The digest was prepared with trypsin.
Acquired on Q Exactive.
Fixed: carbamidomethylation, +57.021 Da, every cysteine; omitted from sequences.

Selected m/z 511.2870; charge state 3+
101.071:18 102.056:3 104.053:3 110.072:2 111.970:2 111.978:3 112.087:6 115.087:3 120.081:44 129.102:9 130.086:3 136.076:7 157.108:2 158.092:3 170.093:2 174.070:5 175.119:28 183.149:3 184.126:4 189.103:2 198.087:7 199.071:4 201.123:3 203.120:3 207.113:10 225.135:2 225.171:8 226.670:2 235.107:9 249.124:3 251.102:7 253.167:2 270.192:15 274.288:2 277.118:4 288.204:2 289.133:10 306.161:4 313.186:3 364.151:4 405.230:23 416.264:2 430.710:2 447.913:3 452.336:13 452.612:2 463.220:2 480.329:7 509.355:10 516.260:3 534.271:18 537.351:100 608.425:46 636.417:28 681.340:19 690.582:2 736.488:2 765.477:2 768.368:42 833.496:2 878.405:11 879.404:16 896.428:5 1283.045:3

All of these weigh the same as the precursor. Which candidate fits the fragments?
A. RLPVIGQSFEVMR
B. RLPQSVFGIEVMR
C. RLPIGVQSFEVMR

Answer: C (RLPIGVQSFEVMR). b and y ion matches: 11 for A, 7 for B and 13 for C.

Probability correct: 0.99
Assigned peaks: 101.071 Q immonium | 102.056 E immonium | 104.053 M immonium | 112.087 R-NH3 immonium | 120.081 F immonium | 157.108 y1-H2O | 158.092 y1-NH3 | 175.119 y1 | 184.126 b3^2 | 203.120 y3^2 | 207.113 int. SF-CO | 235.107 int. SF | 249.124 int. FE-CO | 253.167 b2-NH3 | 270.192 b2 | 277.118 int. FE | 289.133 y2-NH3 | 306.161 y2 | 364.151 int. SFE | 405.230 y3 | 452.336 a4 | 463.220 int. SFEV | 480.329 b4 | 509.355 a5 | 516.260 y4-H2O | 534.271 y4 | 537.351 b5 | 608.425 a6 | 636.417 b6 | 681.340 y5 | 768.368 y6 | 833.496 b8-H2O | 879.404 y7-NH3 | 896.428 y7